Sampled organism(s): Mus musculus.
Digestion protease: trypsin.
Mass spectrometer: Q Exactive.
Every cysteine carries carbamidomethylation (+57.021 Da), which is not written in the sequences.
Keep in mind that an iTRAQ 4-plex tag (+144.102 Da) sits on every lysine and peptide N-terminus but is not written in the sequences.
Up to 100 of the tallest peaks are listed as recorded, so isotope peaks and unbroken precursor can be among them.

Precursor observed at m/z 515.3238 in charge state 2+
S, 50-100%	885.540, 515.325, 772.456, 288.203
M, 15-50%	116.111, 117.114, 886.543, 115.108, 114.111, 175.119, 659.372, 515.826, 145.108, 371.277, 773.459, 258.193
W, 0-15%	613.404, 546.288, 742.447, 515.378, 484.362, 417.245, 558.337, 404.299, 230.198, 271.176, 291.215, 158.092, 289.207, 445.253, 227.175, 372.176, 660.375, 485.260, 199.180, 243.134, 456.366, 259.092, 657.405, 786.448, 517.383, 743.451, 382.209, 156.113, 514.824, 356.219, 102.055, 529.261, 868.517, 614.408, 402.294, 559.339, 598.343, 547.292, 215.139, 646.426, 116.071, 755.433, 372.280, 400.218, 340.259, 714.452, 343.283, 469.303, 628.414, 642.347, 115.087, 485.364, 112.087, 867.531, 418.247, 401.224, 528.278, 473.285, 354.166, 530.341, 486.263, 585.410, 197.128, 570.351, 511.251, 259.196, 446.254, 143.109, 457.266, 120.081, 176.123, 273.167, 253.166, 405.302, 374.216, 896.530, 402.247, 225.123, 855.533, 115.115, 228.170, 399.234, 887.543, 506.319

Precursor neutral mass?
It is 1028.633 Da, since (m/z − 1.00728) × 2 gives that value.

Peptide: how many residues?
The peptide is 7 residues long.

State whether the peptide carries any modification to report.
Nope.

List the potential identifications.
LLIEELR 0.98

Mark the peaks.
515.325 p++, 772.456 y(6), 288.203 y(2), 116.111 reporter ion, 117.114 reporter ion, 115.108 reporter ion, 114.111 reporter ion, 175.119 y(1), 659.372 y(5), 515.826 p++ iso1, 145.108 tag ion, 371.277 b(2), 773.459 y(6) iso1, 258.193 b(1), 613.404 b(4), 546.288 y(4), 742.447 b(5), 484.362 b(3), 417.245 y(3), 230.198 a(1), 271.176 y(2)-NH3, 158.092 y(1)-NH3, 289.207 y(2) iso1, 227.175 int LI, 372.176 int IEE, 660.375 y(5) iso1, 485.260 int LIEE, 199.180 int LI-CO, 243.134 int IE, 456.366 a(3), 259.092 int EE, 743.451 b(5) iso1, 356.219 int LIE, 102.055 imm(E), 529.261 y(4)-NH3, 614.408 b(4) iso1, 547.292 y(4) iso1, 215.139 int IE-CO, 755.433 y(6)-NH3, 372.280 b(2) iso1, 400.218 y(3)-NH3, 714.452 a(5), 343.283 a(2), 642.347 y(5)-NH3, 485.364 b(3) iso1, 112.087 imm(R-NH3), 418.247 y(3) iso1, 528.278 y(4)-H2O, 354.166 int IEE-H2O, 486.263 int LIEE iso1, 585.410 a(4), 259.196 b(1) iso1, 176.123 y(1) iso1, 225.123 int IE-H2O, 855.533 b(6), 115.115 reporter ion, 399.234 y(3)-H2O, 506.319 p-H2O++